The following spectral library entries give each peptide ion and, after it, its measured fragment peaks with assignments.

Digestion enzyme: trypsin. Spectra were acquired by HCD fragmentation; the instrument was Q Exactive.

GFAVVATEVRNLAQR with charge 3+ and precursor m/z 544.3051
120.081 100 = imm(F)
127.087 3
129.102 40
130.065 7
130.086 8
132.081 4
136.076 36
141.066 3
141.102 3
143.081 5
143.118 18 = int(AV-CO)
147.113 8
155.081 4 = int(AT-H2O)
155.118 2
157.133 6 = int(LA-CO)
158.092 6 = y1-NH3
159.077 3
159.092 12
169.097 4
169.133 4
170.061 3
171.113 12 = int(AV)
171.149 5 = int(VV-CO)
173.092 2 = int(AT)
173.128 6
175.119 30 = y1
177.102 51 = a2
183.113 3
183.149 5
185.129 3 = int(LA)
185.164 7
187.145 3
197.128 3
199.145 3 = int(VV)
199.181 3
201.124 5
205.097 33 = b2
207.114 5
211.145 3
213.160 3
215.139 2
226.118 4
231.112 3
255.147 2
261.158 3
270.183 3 = int(AVV)
272.172 18
276.134 22 = b3
284.161 5
303.216 4
347.207 3 = a4
375.207 2 = b4
428.763 2 = y7(2+)
471.296 3
579.323 6 = y10(2+)
601.348 3 = y5
628.857 9 = y11(2+)
678.389 4 = y12(2+)
686.369 3
713.906 6 = y13(2+)
839.492 2 = y7-NH3
968.538 2 = y8-NH3
1069.584 3 = y9-NH3
1140.626 2 = y10-NH3
Match probability: 0.99

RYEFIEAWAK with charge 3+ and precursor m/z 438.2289
120.081 100 = imm(F)
127.086 4
129.066 3
129.102 48 = y1-H2O
130.065 15
130.086 18 = y1-NH3
132.080 6
136.076 27 = imm(Y)
141.102 3
143.118 20
147.113 20 = y1
153.623 3
155.082 2
157.108 3
157.133 4
158.092 5
159.079 3
159.092 26 = imm(W)
169.133 3
170.060 6
171.112 6
173.092 3
173.128 5
175.119 20
177.102 3
183.076 2
183.113 4
183.149 5
185.130 3
185.165 4
186.123 2
187.086 6
187.143 3
191.117 3
197.128 2
199.180 4
200.140 4 = y2-H2O
201.123 10 = y2-NH3
207.113 3
209.100 2
211.144 5
215.139 4 = int(IE-CO)
218.150 11 = y2
226.118 2
229.118 5
243.133 3 = int(IE)
258.123 3 = int(AW)
275.151 3
288.203 3
294.181 5
301.106 2
320.173 3 = b2
369.155 3
387.163 4
404.232 4 = y3
421.219 6 = a3
449.213 22 = b3
449.265 2
475.269 6 = y4
568.287 14 = a4
586.296 2 = y5-H2O
596.283 15 = b4
604.314 6 = y5
649.390 3
Match probability: 0.99

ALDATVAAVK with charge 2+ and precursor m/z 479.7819
120.081 25
127.087 5
129.102 56 = y1-H2O
130.086 19 = y1-NH3
136.076 27
141.102 9
142.122 5
143.118 12
145.097 5
147.113 20 = y1
153.623 4
155.081 7
157.133 100 = a2
158.092 7
159.076 7
159.091 6
169.097 6
169.133 7
171.113 7
172.108 4
173.092 3
173.129 5
175.119 22
183.113 5
183.149 4
185.128 26 = b2
185.164 4
187.071 3
187.144 47
197.128 4
200.103 4
201.124 7
209.101 4
215.138 5
226.118 4
229.118 5
232.139 11
242.151 6 = int(VAA)
246.182 8 = y2
254.150 6
270.109 6 = int(DAT-H2O)
272.161 5 = a3
288.120 6 = int(DAT)
300.156 9 = b3
317.220 6 = y3
325.189 4
343.199 9 = int(ATVA)
369.179 6
388.258 8 = y4
414.234 4
432.223 7
440.216 6
458.226 7
487.327 5 = y5
511.254 9
529.264 7
545.307 7
588.375 5 = y6
616.344 9
659.413 7 = y7
684.382 3
727.383 3
744.401 10
774.433 21 = y8
Match probability: 0.99

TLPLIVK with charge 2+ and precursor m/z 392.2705
120.081 49
124.075 2
126.128 3
127.087 5
129.102 27 = y1-H2O
130.065 5
130.086 14 = y1-NH3
130.096 2
132.081 2
136.076 30
141.102 2
142.122 6
143.118 11
147.044 2
147.113 17 = y1
149.023 4
155.081 2
157.133 2
158.093 7
159.092 3
169.097 7
169.133 3
170.060 2
171.112 3
173.129 2
175.119 28
177.102 3
183.149 26
185.165 6
186.125 2
187.144 100 = a2
197.092 3
197.129 3 = b2-H2O
199.180 2
201.124 2
209.103 2
211.144 47
213.161 2
214.118 5
215.139 6 = b2
227.176 2
228.172 2 = y2-H2O
232.141 2
234.123 3
246.156 2
246.180 10 = y2
259.139 5
267.150 2
271.177 2
276.166 6
324.228 22 = int(LPL)
359.265 9 = y3
395.303 4
416.260 2
423.237 7
423.298 4 = int(PLIV)
472.352 4 = y4
563.330 2
569.402 16 = y5
570.307 11
620.354 5
667.318 6
684.343 10
685.356 2
Match probability: 0.98

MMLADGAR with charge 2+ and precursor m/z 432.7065
120.073 5
120.081 63
127.086 6
129.065 7
129.102 100
130.067 6
130.086 27
136.076 97
141.102 8
142.068 27
143.118 30
147.113 24
155.081 5
155.118 7
157.133 11
158.092 21 = y1-NH3
159.076 5
166.098 8
169.133 5
171.113 15
173.129 6
175.090 7
175.119 58 = y1
177.103 5
183.149 11
185.128 5
185.165 9
187.090 54
190.072 9
195.088 6
197.128 5
198.088 8
199.181 10
200.140 8
203.084 9
207.113 6
209.097 5
211.144 6
216.098 5
217.137 7
226.118 5
228.134 9
233.165 6
235.093 27 = a2
235.143 16
244.093 16 = int(ADG)
246.181 9
251.151 8
263.089 13 = b2
293.114 6
294.155 5
303.177 51 = y3
311.173 4
357.177 9 = int(LADG)
383.206 5
407.157 12
425.264 5
489.241 25 = y5
538.347 8
548.259 5
602.328 33 = y6
651.432 6
733.367 15 = y7
765.416 9
Match probability: 0.98